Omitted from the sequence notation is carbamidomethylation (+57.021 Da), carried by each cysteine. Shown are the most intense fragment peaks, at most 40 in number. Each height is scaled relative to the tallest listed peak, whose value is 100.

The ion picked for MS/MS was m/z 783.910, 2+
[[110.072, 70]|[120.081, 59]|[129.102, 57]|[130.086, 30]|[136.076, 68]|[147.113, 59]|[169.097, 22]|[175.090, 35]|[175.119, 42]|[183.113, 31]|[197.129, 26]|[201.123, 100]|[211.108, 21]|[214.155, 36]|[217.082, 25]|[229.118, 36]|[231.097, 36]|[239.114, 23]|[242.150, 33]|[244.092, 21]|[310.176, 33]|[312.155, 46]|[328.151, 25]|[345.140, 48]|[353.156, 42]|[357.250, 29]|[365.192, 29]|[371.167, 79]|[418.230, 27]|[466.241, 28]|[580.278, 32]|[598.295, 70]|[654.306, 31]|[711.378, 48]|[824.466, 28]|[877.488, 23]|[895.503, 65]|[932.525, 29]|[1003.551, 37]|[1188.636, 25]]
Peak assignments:
371.167 → y3+ +HTN
598.295 → y6+ +GGL
711.378 → y7+ +I
824.466 → y8+ +L
895.503 → y9+ +A
229.118 → b2+ +EV
217.082 → y2-NH3+
353.156 → y3-H2O+
466.241 → y4-H2O+
580.278 → y6-H2O+
877.488 → y9-H2O+
211.108 → b2-H2O+
312.155 → b3-H2O+
654.306 → b6-H2O+
201.123 → a2+
231.097 → internal-TE
239.114 → internal-HT
244.092 → internal-EN
345.140 → internal-TEN
365.192 → internal-GGLH
110.072 → immonium H
Plausible peptides: {"EVTENVALIGGLHTN": "very likely"}
PTMs: none
Chemical formula: C67H111N19O24
Theoretical neutral mass: 1565.8049 Da
Bond coverage: 6 of 14
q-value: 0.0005
Precursor neutral mass: 1565.805 Da
Termini: one end was not made by the enzyme
Residues whose order the peaks leave open: E1-V2, T3-V6, G10-L12, H13-N15

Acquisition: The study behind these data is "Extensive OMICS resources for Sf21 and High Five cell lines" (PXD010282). Species in the dataset: Spodoptera frugiperda and Trichoplusia ni. Sample conditions: strain: Sf21; material: cells; extract: tryptic peptides, high pH reversed-phase prefractionated; method: MaxQuant Andromeda peak list, HCD FTMS. Peptides were generated by digestion with trypsin. Fragments with a clear isotope pattern were recalculated as singly charged ions.